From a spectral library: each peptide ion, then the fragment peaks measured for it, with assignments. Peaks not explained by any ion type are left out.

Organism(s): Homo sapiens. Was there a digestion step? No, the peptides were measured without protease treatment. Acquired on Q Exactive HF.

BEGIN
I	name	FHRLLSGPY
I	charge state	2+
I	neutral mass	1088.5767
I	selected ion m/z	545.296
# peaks
  279.134 | 100% (y2)
  86.097 | 72% (Imm-L/I)
  811.456 | 66% (b7)
  120.081 | 45% (Imm-F)
  155.082 | 37% (int GP)
  110.072 | 37% (Imm-H)
  805.455 | 28% (y7)
  127.087 | 27% (int GP-CO)
  783.463 | 26% (a7)
  336.155 | 21% (y3)
  136.076 | 21% (Imm-Y)
  285.134 | 19% (b2)
  667.399 | 18% (b5)
  441.234 | 18% (b3)
  736.420 | 16% (b6-H2O)
  639.407 | 15% (a5)
  406.232 | 14% (b7++)
  793.444 | 12% (b7-H2O)
  471.760 | 11% (y8++)
  942.505 | 11% (y8)
  397.226 | 10% (b7-H2O++)
  554.316 | 10% (b4)
  754.434 | 9% (b6)
  726.442 | 9% (a6)
  257.138 | 8% (a2)
  377.722 | 7% (b6++)
  112.087 | 6% (Imm-R-NH3)
  424.209 | 6% (b3-NH3)
  526.325 | 6% (a4)
END
Estimated probability: 0.99

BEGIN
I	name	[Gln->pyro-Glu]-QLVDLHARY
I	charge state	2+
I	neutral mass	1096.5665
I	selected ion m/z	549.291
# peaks
  86.097 | 100% (Imm-L/I)
  546.277 | 62% (y4)
  110.071 | 57% (Imm-H)
  774.388 | 42% (y6)
  273.642 | 39% (y4++)
  409.220 | 36% (y3)
  197.128 | 35% (a2)
  136.076 | 33% (Imm-Y)
  659.363 | 28% (y5)
  215.104 | 20% (int VD)
  324.191 | 19% (b3)
  330.185 | 17% (y5++)
  182.081 | 15% (y1)
  84.045 | 12% (a1)
  338.181 | 12% (y2)
  439.217 | 9% (b4)
  437.231 | 8% (y7++)
  225.122 | 8% (b2)
  387.698 | 8% (y6++)
  529.253 | 8% (y4-NH3)
  458.753 | 7% (b8++)
  209.104 | 7% (int HA)
  101.071 | 7% (Imm-Q)
  689.362 | 7% (b6)
  873.453 | 7% (y7)
END
Estimated probability: 0.99

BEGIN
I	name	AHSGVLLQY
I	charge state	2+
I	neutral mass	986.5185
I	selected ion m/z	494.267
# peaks
  86.097 | 100% (Imm-L/I)
  72.081 | 61% (Imm-V)
  101.071 | 39% (Imm-Q)
  136.076 | 33% (Imm-Y)
  565.307 | 29% (b6)
  182.081 | 28% (y1)
  84.045 | 27% (Imm-Q-NH3)
  452.223 | 26% (b5)
  209.103 | 21% (b2)
  110.071 | 20% (Imm-H)
  292.129 | 15% (y2-H2O)
  293.111 | 13% (y2-NH3)
  678.390 | 8% (b7)
  225.098 | 8% (int HS)
  242.150 | 6% (int LQ)
  424.229 | 5% (a5)
  547.295 | 4% (b6-H2O)
  650.401 | 4% (a7)
  381.187 | 3% (int HSGV)
  353.156 | 3% (b4)
  310.140 | 3% (y2)
  181.109 | 3% (a2)
END
Estimated probability: 0.99

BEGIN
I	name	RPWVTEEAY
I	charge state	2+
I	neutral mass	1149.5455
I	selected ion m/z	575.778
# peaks
  136.076 | 100% (Imm-Y)
  182.081 | 56% (y1)
  898.441 | 21% (b7)
  102.055 | 14% (Imm-E)
  769.398 | 10% (b6)
  870.446 | 9% (a7)
  941.481 | 8% (a8)
  253.118 | 8% (y2)
  84.045 | 6% (Imm-E-H2O)
  969.476 | 6% (b8)
  254.162 | 4% (b2)
  539.314 | 4% (b4)
  741.403 | 3% (a6)
  231.098 | 3% (int TE)
  640.352 | 3% (b5)
  173.129 | 3% (int VT-CO)
  201.123 | 2% (int VT)
  622.345 | 2% (b5-H2O)
  259.092 | 2% (int EE)
  881.422 | 2% (b7-NH3)
  511.314 | 2% (a4)
  360.139 | 2% (int TEE)
  440.241 | 2% (b3)
  880.422 | 2% (b7-H2O)
  241.082 | 2% (int EE-H2O)
END
Estimated probability: 0.99

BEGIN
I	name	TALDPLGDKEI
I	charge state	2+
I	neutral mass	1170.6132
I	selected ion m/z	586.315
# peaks
  86.097 | 100% (Imm-L/I)
  173.092 | 95% (b2)
  145.097 | 81% (a2)
  771.421 | 33% (y7)
  383.190 | 21% (b4-H2O)
  84.081 | 16% (Imm-K-NH3)
  511.287 | 15% (int PLGDK)
  386.215 | 14% (y7++)
  640.326 | 12% (int PLGDKE)
  561.288 | 12% (y5)
  201.123 | 10% (int LD-CO)
  84.045 | 9% (Imm-E-H2O)
  286.176 | 8% (b3)
  674.372 | 7% (y6)
  132.102 | 7% (y1)
  401.203 | 7% (b4)
  229.118 | 6% (int LD)
  543.278 | 5% (y5-H2O)
  244.130 | 5% (int DK)
  301.150 | 5% (int GDK)
  102.055 | 5% (Imm-E)
  886.447 | 5% (y8)
  213.088 | 5% (int DP)
  268.162 | 4% (b3-H2O)
  389.237 | 4% (y3)
  243.133 | 4% (y2-H2O)
END
Estimated probability: 0.99